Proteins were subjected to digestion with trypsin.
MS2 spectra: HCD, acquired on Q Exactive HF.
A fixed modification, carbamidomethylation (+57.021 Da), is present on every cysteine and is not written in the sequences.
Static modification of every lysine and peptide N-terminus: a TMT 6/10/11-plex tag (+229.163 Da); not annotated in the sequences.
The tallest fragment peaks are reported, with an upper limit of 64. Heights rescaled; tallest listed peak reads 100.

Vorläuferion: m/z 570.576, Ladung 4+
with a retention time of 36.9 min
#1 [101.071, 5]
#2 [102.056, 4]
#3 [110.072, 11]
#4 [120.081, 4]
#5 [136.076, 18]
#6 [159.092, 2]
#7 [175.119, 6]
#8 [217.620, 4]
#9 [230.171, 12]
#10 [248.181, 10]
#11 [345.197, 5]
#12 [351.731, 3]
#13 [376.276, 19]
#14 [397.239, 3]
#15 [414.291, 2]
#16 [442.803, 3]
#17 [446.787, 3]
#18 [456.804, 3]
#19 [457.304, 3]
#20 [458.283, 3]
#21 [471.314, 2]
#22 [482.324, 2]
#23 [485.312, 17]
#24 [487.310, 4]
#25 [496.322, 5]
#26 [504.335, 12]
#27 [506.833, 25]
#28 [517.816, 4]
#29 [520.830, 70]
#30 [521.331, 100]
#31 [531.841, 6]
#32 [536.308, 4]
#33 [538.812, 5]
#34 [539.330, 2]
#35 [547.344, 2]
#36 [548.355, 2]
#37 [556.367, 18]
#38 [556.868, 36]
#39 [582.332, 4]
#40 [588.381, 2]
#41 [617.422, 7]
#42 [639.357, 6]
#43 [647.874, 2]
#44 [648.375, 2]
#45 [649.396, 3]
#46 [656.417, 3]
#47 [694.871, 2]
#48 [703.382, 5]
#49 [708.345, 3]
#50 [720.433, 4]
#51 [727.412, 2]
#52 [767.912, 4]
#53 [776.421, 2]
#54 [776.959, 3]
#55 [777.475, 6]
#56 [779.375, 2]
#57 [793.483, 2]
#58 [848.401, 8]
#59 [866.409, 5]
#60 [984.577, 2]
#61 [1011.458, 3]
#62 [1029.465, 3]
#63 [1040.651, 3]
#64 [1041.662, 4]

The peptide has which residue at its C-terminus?
Lysine [K].

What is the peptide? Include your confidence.
1. AIIEHLQENQEQLQK	99%

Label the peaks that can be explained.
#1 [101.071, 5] imm Q
#2 [102.056, 4] imm E
#3 [110.072, 11] imm H
#4 [120.081, 4] none
#5 [136.076, 18] none
#6 [159.092, 2] none
#7 [175.119, 6] none
#8 [217.620, 4] none
#9 [230.171, 12] cleaved tag
#10 [248.181, 10] none
#11 [345.197, 5] none
#12 [351.731, 3] none
#13 [376.276, 19] y1
#14 [397.239, 3] b5++
#15 [414.291, 2] b2
#16 [442.803, 3] none
#17 [446.787, 3] none
#18 [456.804, 3] none
#19 [457.304, 3] none
#20 [458.283, 3] none
#21 [471.314, 2] none
#22 [482.324, 2] none
#23 [485.312, 17] none
#24 [487.310, 4] y2-NH3
#25 [496.322, 5] none
#26 [504.335, 12] y2
#27 [506.833, 25] none
#28 [517.816, 4] b7++
#29 [520.830, 70] none
#30 [521.331, 100] none
#31 [531.841, 6] none
#32 [536.308, 4] none
#33 [538.812, 5] none
#34 [539.330, 2] none
#35 [547.344, 2] none
#36 [548.355, 2] none
#37 [556.367, 18] none
#38 [556.868, 36] none
#39 [582.332, 4] b8++
#40 [588.381, 2] none
#41 [617.422, 7] y3
#42 [639.357, 6] b9++
#43 [647.874, 2] none
#44 [648.375, 2] none
#45 [649.396, 3] none
#46 [656.417, 3] b4
#47 [694.871, 2] b10-NH3++
#48 [703.382, 5] b10++
#49 [708.345, 3] none
#50 [720.433, 4] none
#51 [727.412, 2] none
#52 [767.912, 4] b11++
#53 [776.421, 2] none
#54 [776.959, 3] none
#55 [777.475, 6] none
#56 [779.375, 2] none
#57 [793.483, 2] b5
#58 [848.401, 8] none
#59 [866.409, 5] none
#60 [984.577, 2] y6-H2O
#61 [1011.458, 3] none
#62 [1029.465, 3] none
#63 [1040.651, 3] none
#64 [1041.662, 4] none

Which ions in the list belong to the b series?
b2, b4, b5, b7, b8, b9, b10 and b11.

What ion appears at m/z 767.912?
At m/z 767.912 the ion is b11++, which denotes the first 11 residues (AIIEHLQENQE), charge 2+.

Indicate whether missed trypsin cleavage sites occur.
Missed sites: 0.

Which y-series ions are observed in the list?
y1, y2 and y3.